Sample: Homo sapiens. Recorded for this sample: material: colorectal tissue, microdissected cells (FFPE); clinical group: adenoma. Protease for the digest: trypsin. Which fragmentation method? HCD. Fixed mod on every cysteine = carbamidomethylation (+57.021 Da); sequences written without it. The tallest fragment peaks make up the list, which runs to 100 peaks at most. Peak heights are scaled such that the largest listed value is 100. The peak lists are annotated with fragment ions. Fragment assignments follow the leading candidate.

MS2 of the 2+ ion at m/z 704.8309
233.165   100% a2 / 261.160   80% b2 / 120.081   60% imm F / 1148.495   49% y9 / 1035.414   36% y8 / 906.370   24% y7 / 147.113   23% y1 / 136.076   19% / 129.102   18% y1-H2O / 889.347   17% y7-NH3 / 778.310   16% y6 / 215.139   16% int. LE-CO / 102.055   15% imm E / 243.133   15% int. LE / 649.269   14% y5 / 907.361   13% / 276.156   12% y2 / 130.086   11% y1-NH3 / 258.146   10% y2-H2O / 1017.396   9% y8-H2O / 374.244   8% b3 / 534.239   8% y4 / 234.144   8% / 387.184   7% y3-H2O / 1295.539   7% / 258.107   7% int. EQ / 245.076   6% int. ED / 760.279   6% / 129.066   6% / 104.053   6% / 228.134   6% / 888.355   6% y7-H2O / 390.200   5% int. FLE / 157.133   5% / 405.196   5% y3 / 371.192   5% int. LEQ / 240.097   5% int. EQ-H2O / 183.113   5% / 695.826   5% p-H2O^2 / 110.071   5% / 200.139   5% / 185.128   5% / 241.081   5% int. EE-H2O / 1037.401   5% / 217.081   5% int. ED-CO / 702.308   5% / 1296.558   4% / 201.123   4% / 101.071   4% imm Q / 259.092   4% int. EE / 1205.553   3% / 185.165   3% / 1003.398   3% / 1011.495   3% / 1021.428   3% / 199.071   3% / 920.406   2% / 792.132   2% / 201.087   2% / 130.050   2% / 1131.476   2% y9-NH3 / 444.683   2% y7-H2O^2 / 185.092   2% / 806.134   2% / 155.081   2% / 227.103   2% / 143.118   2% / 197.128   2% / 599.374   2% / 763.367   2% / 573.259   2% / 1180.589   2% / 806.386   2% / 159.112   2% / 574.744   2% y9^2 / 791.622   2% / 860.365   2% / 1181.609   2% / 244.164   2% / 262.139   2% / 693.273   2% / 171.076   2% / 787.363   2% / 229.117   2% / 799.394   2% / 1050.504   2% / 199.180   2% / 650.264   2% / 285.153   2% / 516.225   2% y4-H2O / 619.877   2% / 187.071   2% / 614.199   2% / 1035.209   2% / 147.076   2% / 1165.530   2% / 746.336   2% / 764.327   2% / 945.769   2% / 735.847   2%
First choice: LFLEQEDEEEK (99%)
Mods: none; Theoretical neutral mass: 1407.6406 Da; Mass error: +4.7 ppm; Backbone bonds with an ion: 9 of 10; Measured neutral mass: 1407.647 Da